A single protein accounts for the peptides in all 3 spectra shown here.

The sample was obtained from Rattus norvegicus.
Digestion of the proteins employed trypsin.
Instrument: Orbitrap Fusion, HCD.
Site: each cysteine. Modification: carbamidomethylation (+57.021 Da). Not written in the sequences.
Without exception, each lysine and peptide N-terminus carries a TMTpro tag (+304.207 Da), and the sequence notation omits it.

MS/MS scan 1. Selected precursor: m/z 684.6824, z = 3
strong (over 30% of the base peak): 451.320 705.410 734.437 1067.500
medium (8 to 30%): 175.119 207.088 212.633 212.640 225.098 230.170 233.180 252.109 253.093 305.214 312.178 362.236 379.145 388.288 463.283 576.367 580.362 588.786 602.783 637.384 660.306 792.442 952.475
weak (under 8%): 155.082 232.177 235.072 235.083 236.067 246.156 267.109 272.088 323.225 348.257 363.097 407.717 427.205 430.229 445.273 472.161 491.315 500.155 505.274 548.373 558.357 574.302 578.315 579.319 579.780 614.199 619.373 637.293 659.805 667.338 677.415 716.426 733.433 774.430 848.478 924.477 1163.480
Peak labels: y1 = 451.32; y2 = 580.36; y3 = 637.38; y4 = 734.44; y5 = 848.48; b1 = 362.24; b2 = 463.28; b3 = 576.37; b4 = 705.41; b5 = 792.44; b6 = 952.48; b7 = 1067.50; b8^2 = 602.78; b9^2 = 659.81; y3-H2O = 619.37; y4-H2O = 716.43; b2-H2O = 445.27; b3-H2O = 558.36; b5-H2O = 774.43; a3 = 548.37; a4 = 677.42; a6 = 924.48; internal-PG = 155.08; internal-DH-CO = 225.10; internal-HN = 252.11; internal-DH = 253.09; internal-SCD = 363.10; internal-SCDH = 500.16; cleaved tag = 305.21; b9^2 iso1 = 660.31
Putative peptide: GTLESCDHNPGEK
Assignment confidence: near certain, 99%

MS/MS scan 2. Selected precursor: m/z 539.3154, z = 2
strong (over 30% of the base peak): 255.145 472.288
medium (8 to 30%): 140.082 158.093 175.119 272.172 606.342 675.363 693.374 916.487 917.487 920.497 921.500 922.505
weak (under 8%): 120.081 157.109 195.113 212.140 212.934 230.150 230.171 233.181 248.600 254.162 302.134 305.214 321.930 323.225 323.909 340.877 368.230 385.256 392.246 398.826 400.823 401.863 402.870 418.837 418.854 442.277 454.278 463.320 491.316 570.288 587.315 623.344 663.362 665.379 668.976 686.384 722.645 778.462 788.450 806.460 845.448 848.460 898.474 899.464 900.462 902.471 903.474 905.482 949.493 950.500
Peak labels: y1 = 175.12; y2 = 272.17; y3 = 385.26; y4 = 472.29; y5 = 587.32; y6 = 686.38; b1 = 392.25; b2 = 491.32; b3 = 606.34; b4 = 693.37; b5 = 806.46; y1-H2O = 157.11; y1-NH3 = 158.09; y2-H2O = 254.16; y2-NH3 = 255.15; y3-NH3 = 368.23; y4-H2O = 454.28; y5-NH3 = 570.29; b4-H2O = 675.36; b5-H2O = 788.45; a2 = 463.32; a4 = 665.38; a5 = 778.46; internal-VDS = 302.13; cleaved tag = 305.21
Putative peptide: SVDSLPR
Assignment confidence: near certain, 99%

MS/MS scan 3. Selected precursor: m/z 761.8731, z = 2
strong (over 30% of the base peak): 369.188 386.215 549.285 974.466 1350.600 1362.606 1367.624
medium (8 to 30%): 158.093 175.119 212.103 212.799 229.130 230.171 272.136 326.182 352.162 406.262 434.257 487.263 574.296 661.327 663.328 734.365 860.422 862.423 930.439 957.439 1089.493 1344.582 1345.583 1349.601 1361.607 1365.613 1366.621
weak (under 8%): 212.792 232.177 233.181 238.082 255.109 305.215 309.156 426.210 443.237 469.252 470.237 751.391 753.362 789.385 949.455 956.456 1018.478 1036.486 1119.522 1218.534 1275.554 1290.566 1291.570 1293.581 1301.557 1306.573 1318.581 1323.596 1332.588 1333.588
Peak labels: y1 = 175.12; y3 = 386.22; y4 = 487.26; y5 = 574.30; y6 = 661.33; y7 = 789.39; y8 = 860.42; y9 = 974.47; y10 = 1089.49; b1 = 434.26; b2 = 549.29; b3 = 663.33; b4 = 734.37; b5 = 862.42; b6 = 949.46; b7 = 1036.49; y1-NH3 = 158.09; y2-NH3 = 272.14; y3-NH3 = 369.19; y4-H2O = 469.25; y4-NH3 = 470.24; y9-H2O = 956.46; y9-NH3 = 957.44; b7-H2O = 1018.48; b8-H2O = 1119.52; a1 = 406.26; precursor-NH3^2 = 753.36; internal-PN = 212.10; cleaved tag = 305.22
Putative peptide: EDNAQSSTPNR
Assignment confidence: near certain, 99%

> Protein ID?
Calmodulin-regulated spectrin-associated protein 2 (Camsap2, D4AEC2).

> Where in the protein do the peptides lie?
EDNAQSSTPNR (433-443), SVDSLPR (990-996), GTLESCDHNPGEK (1040-1052).

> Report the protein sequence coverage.
2% of the protein: 31 of 1470 residues.